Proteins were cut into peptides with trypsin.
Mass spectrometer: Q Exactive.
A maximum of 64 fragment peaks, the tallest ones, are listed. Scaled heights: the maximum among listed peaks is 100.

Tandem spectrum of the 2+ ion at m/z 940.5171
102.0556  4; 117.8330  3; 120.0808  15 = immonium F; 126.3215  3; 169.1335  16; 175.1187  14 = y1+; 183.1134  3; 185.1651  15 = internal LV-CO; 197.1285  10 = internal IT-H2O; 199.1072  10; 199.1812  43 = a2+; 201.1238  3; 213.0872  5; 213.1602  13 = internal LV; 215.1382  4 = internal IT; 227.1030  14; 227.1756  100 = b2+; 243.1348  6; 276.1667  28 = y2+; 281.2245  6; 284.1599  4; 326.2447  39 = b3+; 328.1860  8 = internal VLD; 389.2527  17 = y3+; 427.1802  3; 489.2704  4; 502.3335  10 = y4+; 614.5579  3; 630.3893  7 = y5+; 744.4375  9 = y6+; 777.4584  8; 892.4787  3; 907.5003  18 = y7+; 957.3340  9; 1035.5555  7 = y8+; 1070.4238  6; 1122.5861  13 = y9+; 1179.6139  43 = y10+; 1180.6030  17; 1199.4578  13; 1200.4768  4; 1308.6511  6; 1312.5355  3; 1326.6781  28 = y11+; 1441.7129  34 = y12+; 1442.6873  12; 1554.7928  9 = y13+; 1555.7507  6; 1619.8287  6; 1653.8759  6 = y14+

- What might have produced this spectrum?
  1) ILVLDFGSQYNQLITR	0.99

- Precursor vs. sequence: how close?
  The m/z should be 940.5175 in theory, so the error is -0.4 ppm.

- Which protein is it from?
  GMP synthase [glutamine-hydrolyzing] (guaA, P29727), residues 9 to 24.